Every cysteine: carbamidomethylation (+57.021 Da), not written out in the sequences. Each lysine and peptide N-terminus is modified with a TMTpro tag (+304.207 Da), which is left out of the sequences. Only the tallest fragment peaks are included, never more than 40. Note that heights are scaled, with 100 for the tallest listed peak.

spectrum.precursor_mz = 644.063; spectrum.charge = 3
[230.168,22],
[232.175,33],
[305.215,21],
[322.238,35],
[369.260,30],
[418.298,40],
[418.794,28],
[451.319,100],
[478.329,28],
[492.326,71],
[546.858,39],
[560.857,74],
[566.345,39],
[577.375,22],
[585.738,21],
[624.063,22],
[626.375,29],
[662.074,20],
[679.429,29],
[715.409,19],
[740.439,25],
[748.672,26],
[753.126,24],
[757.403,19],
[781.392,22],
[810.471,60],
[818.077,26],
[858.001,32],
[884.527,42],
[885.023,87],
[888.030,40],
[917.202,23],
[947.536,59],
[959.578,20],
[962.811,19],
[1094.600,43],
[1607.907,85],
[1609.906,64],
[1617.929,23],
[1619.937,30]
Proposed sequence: KVFHMLDK (confidence 99%)
Elemental formula: C71[13C]21H151N15[15N]6O20S
Explained intensity: 41%
Backbone bonds with an ion: 7 of 7
Source protein: Parvalbumin alpha (PVALB, P20472)
Location: 46-53
Organism: Homo sapiens
Precursor neutral mass: 1929.167 Da
Stretches of unproven order: none
What each peak is: 305.215: cleaved tag, 369.260: b1^2, 418.794: b2^2, 451.319: y1, 492.326: b3^2, 560.857: b4^2, 566.345: y2, 626.375: b5^2, 679.429: y3, 740.439: b7^2, 810.471: y4, 947.536: y5, 1094.600: y6

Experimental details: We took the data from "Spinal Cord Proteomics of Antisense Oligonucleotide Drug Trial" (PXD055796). Sample origin: Homo sapiens. Recorded for this sample: run type: fraction series; material: spinal cord tissue; extract: high-pH reversed-phase peptide fraction; fraction: 43. The protein sample was treated with trypsin for digestion. Acquisition details: instrument Orbitrap Astral, fragmentation HCD.